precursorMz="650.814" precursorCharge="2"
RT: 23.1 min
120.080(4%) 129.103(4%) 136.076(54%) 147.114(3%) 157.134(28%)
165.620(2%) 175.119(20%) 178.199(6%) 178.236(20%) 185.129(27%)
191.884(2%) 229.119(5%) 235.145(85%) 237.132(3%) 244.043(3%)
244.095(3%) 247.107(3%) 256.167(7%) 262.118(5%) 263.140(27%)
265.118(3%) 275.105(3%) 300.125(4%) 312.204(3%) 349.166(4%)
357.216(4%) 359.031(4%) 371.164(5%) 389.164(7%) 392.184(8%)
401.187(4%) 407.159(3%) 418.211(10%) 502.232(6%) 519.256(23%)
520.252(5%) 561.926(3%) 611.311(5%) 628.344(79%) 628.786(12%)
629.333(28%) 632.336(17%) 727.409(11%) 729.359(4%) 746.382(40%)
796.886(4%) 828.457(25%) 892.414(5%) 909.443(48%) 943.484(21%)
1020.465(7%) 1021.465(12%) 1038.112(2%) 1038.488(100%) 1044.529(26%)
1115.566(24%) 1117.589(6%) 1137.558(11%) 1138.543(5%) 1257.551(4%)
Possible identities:
1. YVEYNLTQDR, probability 99%
Modified residues: none; Calculated monoisotopic mass: 1299.6095 Da; Intensity explained: 54%; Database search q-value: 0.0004; Measured neutral mass: 1299.613 Da; Order not fixed by the main ion series: Q8-D9
Identified fragments: y8 at 1038.488, a2 at 235.145, imm(Y) at 136.076, y7 at 909.443, y6 at 746.382, b2 at 263.140, y4 at 519.256, y1 at 175.119, y5 at 632.336, y8-NH3 at 1021.465, y9 at 1137.558, y3 at 418.211, b3 at 392.184, y8-H2O at 1020.465, y4-NH3 at 502.232, y7-NH3 at 892.414, VE internal at 229.119, y6-NH3 at 729.359, EYN internal at 407.159, QD internal at 244.095

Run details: Species: Pyropia haitanensis. Enzyme used for proteolysis: trypsin. Peptides were fragmented with HCD and the spectra were recorded on Orbitrap Fusion Lumos.